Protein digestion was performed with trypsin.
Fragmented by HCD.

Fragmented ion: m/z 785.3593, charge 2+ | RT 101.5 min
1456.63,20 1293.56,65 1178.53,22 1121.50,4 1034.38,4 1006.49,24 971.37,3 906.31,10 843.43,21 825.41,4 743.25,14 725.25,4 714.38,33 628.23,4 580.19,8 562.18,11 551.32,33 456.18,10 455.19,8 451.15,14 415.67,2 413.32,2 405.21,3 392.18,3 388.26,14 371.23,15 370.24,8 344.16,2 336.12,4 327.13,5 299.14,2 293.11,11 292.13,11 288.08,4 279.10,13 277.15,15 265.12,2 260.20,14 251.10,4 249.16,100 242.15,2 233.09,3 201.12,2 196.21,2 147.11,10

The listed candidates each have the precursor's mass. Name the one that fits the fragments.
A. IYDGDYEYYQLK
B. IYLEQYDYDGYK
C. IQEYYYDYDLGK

The answer is A, IYDGDYEYYQLK.

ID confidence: 99%
Interpreted peaks: 147.11 = y1, 260.20 = y2, 388.26 = y3, 551.32 = y4, 714.38 = y5, 843.43 = y6, 1006.49 = y7, 1121.50 = y8, 1178.53 = y9, 1293.56 = y10, 1456.63 = y11, 277.15 = b2, 392.18 = b3, 370.24 = y3-H2O, 371.23 = y3-NH3, 825.41 = y6-H2O, 249.16 = a2, 242.15 = int(QL), 251.10 = int(YD-CO), 265.12 = int(YE-CO), 279.10 = int(YD), 288.08 = int(DGD), 292.13 = int(YQ), 293.11 = int(YE), 299.14 = int(YY-CO), 327.13 = int(YY), 336.12 = int(YDG), 405.21 = int(YQL), 451.15 = int(YDGD), 455.19 = int(YYQ)